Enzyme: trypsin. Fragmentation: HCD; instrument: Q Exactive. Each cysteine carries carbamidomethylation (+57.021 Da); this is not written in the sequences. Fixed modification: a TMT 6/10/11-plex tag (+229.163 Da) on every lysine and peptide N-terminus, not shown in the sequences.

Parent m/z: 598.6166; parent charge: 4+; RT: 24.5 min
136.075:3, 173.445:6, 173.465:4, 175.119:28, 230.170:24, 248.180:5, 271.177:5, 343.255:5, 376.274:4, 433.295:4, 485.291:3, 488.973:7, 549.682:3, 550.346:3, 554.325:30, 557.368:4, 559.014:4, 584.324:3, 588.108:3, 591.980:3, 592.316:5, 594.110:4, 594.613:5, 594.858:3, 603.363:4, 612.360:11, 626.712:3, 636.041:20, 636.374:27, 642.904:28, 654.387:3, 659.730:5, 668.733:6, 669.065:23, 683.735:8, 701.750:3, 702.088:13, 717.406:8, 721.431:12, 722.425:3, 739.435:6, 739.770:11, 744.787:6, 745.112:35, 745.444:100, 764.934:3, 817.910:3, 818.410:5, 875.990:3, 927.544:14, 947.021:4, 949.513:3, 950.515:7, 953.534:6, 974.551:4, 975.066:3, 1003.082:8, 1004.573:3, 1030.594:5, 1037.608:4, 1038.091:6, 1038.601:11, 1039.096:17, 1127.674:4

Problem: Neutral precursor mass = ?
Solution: The m/z less the proton mass (1.00728), all multiplied by 4, is 2390.437 Da.

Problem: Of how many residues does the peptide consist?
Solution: 14 residues.

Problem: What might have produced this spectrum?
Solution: LYKEDKPLCAVVIR
Reliability: 99%

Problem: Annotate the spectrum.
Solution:
175.12 y1
557.37 y5
717.41 y6
927.54 y8
642.90 y9²⁺
764.93 y11²⁺
683.74 y13³⁺
343.26 b1
554.33 b5²⁺
488.97 b6³⁺
559.01 b8³⁺
612.36 b9³⁺
636.04 b10³⁺
1003.08 b11²⁺
669.07 b11³⁺
702.09 b12³⁺
739.77 b13³⁺
271.18 y2-NH3
594.11 parent-H2O⁴⁺
136.08 immonium Y
230.17 intact tag
636.37 b10³⁺+i

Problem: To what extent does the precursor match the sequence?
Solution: The calculated value is m/z 598.6155, and the resulting error is +1.9 ppm.